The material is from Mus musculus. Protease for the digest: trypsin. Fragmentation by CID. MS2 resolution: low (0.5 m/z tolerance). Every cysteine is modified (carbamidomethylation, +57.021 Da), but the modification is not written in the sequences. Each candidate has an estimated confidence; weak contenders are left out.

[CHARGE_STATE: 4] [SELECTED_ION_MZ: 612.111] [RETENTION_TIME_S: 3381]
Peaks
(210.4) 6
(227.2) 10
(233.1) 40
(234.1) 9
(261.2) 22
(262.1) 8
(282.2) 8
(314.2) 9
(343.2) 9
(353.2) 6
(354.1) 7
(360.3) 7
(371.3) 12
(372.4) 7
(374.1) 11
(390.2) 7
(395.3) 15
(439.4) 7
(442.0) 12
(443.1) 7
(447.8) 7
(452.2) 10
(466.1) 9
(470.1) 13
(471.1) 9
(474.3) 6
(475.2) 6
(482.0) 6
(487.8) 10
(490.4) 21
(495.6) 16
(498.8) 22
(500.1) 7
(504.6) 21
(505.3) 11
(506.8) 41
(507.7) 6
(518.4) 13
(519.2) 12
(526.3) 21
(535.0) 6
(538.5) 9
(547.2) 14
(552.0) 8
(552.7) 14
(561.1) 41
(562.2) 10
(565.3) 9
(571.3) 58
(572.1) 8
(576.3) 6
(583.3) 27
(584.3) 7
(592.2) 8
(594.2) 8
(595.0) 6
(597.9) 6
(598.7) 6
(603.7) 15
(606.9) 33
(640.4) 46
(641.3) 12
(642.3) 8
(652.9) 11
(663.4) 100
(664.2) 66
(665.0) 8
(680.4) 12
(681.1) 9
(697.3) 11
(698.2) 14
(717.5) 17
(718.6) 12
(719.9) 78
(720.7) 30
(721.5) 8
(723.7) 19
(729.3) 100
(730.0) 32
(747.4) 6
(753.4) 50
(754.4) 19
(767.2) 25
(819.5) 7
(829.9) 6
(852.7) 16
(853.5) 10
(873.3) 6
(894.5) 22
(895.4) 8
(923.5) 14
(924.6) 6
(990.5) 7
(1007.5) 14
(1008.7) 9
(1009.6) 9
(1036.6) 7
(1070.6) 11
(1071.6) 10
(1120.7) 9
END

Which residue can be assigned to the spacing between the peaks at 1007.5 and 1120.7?
With a residue mass of 113.1, leucine or isoleucine (L/I) matches the gap of 113.2.

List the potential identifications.
FLEQQNK(+6.02)ILLAELEQLK(+6.02)GQGK(+6.02)
Certainty: 99%
Alternative assignments: none found

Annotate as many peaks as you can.
233.1: a2, 261.2: b2, 390.2: b3, 395.3: y4, 447.8: b7^2, 504.6: b8^2, 506.8: y9^2, 561.1: b9^2, 571.3: y10^2, 606.9: y11^2, 652.9: b11^2, 663.4: y12^2, 717.5: b12^2, 719.9: y13^2, 729.3: y19^3, 894.5: b7, 895.4: b7 iso1, 990.5: b8-NH3, 1007.5: b8, 1008.7: b8 iso1, 1120.7: b9

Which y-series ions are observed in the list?
y4, y9, y10, y11, y12, y13 and y19.

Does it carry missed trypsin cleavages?
None were missed.

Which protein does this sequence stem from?
Vimentin (Vim, P20152), residues 123 to 143.

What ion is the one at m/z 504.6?
At m/z 504.6 the ion is b8^2, which denotes the first 8 residues (FLEQQNKI), charge 2+.